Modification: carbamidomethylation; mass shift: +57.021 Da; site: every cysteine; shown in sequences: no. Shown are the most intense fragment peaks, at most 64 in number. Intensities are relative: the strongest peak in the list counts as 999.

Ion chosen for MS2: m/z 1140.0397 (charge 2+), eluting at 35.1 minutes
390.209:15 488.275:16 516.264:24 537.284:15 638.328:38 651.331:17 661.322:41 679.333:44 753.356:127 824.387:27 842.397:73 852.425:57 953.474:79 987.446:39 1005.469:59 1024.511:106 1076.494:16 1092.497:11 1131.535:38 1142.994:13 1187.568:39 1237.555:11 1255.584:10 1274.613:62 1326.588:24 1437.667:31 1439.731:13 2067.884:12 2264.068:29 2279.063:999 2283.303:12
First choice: TLSDVYYYSYATVDTFNTR [0.99]
Modified residues: none
Formula: C104H147N23O35
Precursor error: +9.6 ppm
Explained intensity: 94%
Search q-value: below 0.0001
Precursor neutral mass: 2278.065 Da
Order taken from the database: T1-V5, N17-R19
Assigned peaks:
390.209  y3
488.275  a5
516.264  b5
537.284  y4
638.328  y5
661.322  b6-H2O
679.333  b6
753.356  y6
824.387  b7-H2O
842.397  b7
852.425  y7
953.474  y8
987.446  b8-H2O
1005.469  b8
1024.511  y9
1092.497  b9
1131.535  precursor-NH3++
1187.568  y10
1237.555  b10-H2O
1274.613  y11
1326.588  b11
1437.667  y12
2279.063  precursor

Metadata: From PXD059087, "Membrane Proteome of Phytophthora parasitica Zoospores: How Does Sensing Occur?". Taxon: Phytophthora nicotianae. Sample conditions: material: zoospore flagella membrane fraction; time: zoospore stage; medium: V8 liquid medium, then 2% water agar for 7 days, zoospores released in water; extract: membrane-enriched (Mem-PER), SDS-PAGE gel band in-gel tryptic digest. Digestion: trypsin. Instrument = timsTOF Pro.